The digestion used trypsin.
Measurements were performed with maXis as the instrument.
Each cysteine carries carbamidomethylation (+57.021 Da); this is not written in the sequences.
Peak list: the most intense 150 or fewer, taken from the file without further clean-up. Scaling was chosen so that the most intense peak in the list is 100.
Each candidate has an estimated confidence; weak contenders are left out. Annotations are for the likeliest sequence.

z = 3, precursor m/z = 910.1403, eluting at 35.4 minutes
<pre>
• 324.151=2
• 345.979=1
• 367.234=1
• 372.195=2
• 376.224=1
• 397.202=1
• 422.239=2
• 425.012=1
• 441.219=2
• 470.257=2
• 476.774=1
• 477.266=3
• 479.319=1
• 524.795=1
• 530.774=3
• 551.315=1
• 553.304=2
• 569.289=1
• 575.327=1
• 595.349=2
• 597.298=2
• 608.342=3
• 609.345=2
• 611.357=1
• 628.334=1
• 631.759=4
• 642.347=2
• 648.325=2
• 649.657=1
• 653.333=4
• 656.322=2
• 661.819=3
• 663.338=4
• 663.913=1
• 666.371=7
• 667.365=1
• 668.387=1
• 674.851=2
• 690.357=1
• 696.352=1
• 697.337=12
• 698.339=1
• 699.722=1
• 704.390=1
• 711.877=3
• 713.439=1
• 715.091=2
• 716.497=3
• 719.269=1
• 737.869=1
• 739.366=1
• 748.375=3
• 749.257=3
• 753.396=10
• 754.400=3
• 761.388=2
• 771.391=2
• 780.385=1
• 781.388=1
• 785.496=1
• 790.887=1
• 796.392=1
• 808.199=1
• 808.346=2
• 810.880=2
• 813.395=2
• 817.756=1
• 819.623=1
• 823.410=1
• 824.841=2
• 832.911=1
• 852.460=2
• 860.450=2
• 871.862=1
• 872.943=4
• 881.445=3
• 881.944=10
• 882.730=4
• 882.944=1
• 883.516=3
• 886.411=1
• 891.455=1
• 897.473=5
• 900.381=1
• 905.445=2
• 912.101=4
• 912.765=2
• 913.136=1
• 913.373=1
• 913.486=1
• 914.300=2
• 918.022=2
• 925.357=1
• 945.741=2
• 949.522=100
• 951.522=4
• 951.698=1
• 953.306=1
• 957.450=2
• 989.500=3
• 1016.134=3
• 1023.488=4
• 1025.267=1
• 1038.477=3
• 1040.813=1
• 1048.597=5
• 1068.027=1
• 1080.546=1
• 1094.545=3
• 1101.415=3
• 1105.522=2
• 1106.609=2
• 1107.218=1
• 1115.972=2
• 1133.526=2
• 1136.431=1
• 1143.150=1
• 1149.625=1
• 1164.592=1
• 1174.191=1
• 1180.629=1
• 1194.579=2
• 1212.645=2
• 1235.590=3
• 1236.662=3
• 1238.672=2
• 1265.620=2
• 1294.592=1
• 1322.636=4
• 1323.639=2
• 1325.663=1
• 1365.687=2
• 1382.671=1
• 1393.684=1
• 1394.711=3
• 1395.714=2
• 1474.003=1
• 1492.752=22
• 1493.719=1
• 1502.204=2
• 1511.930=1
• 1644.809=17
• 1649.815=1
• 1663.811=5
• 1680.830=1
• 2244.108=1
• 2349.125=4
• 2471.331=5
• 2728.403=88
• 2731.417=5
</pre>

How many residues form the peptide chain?
26 residues.

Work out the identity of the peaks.
y6 666.371
y7 753.396
y8 852.460
y9 949.522
y10 1048.597
y10^2 524.795
y11 1149.625
y11^2 575.327
y12 1236.662
y20^2 1094.545
y23 2471.331
b5 470.257
b7 656.322
b10^2 530.774
b12 1322.636
b12^2 661.819
b13 1393.684
b13^2 697.337
b14 1492.752
b16 1680.830
b8-18 739.366
b9-18 886.411
b14-18^2 737.869
b16-17 1663.811
b17-18^2 881.445
b17-17^2 881.944
b20-17^2 1023.488
p 2728.403
y7+i 754.400
b12+i 1323.639

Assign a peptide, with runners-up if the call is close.
GAEIVADTFRDFAVSTVPVSGPSHLR
Probability correct: 0.99
Competing matches: none

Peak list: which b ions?
b5, b7, b10, b12, b13, b14 and b16.